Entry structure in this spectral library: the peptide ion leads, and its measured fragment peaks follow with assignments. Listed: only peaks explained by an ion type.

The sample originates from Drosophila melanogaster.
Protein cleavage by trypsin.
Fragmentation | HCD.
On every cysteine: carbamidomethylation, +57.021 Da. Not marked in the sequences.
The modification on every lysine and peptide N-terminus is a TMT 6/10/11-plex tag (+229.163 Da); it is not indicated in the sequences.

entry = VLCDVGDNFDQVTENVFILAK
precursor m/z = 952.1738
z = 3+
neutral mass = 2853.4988
(120.08,100%) "F immonium"
(173.06,7%) "internal-GD"
(183.11,12%) "internal-VT-H2O"
(186.12,10%) "internal-NV-CO"
(200.14,7%) "internal-QV-CO"
(201.12,9%) "internal-VT"
(203.10,10%) "internal-TE-CO"
(213.09,9%) "internal-TE-H2O"
(214.12,10%) "internal-NV"
(216.10,8%) "internal-DQ-CO"
(228.13,8%) "internal-QV"
(230.17,76%) "whole tag"
(231.10,19%) "internal-TE"
(244.09,28%) "internal-DQ"
(301.24,8%) "a1"
(329.24,29%) "b1"
(343.16,6%) "internal-DQV"
(345.14,17%) "internal-TEN"
(376.28,71%) "y1"
(377.15,7%) "internal-DNF"
(389.15,7%) "internal-LCD"
(442.32,17%) "b2"
(444.21,8%) "internal-DQVT"
(447.31,90%) "y2"
(542.39,8%) "y3-H2O"
(560.40,82%) "y3"
(602.35,18%) "b3"
(673.48,38%) "y4"
(717.38,98%) "b4"
(816.45,57%) "b5"
(820.55,49%) "y5"
(873.47,19%) "b6"
(988.50,24%) "b7"
(1102.54,32%) "b8"
(1263.75,7%) "y9"
(1264.76,7%) "y9+i"
(1364.64,19%) "b10"
(1365.64,28%) "b10+i"
(1492.70,8%) "b11"
(1493.70,12%) "b11+i"
//
Assignment confidence: 99%

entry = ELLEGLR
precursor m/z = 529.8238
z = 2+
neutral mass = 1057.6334
(102.06,16%) "E immonium"
(112.09,17%) "R-NH3 immonium"
(143.12,26%) "internal-GL-CO"
(157.11,4%) "y1-H2O"
(158.09,51%) "y1-NH3"
(169.06,4%) "internal-EG-H2O"
(171.11,12%) "internal-GL"
(175.12,100%) "y1"
(187.07,8%) "internal-EG"
(199.18,15%) "internal-LL-CO"
(215.14,8%) "internal-LE-CO"
(225.12,2%) "internal-LE-H2O"
(227.18,14%) "internal-LL"
(230.17,54%) "whole tag"
(243.13,17%) "internal-LE"
(271.18,10%) "y2-NH3"
(282.14,2%) "internal-LEG-H2O"
(288.20,4%) "y2"
(300.16,18%) "internal-LEG"
(328.20,14%) "y3-NH3"
(331.22,27%) "a1"
(338.21,2%) "internal-LLE-H2O"
(345.22,51%) "y3"
(356.22,3%) "internal-LLE"
(359.21,75%) "b1"
(413.24,5%) "internal-LLEG"
(444.30,21%) "a2"
(456.26,2%) "y4-H2O"
(457.24,6%) "y4-NH3"
(472.30,85%) "b2"
(474.27,8%) "y4"
(557.39,12%) "a3"
(570.32,3%) "y5-NH3"
(585.38,47%) "b3"
(587.35,10%) "y5"
(683.41,2%) "y6-NH3"
(686.43,5%) "a4"
(700.43,20%) "y6"
(714.42,32%) "b4"
(743.45,2%) "a5"
(753.44,3%) "b5-H2O"
(771.44,21%) "b5"
//
Assignment confidence: 95%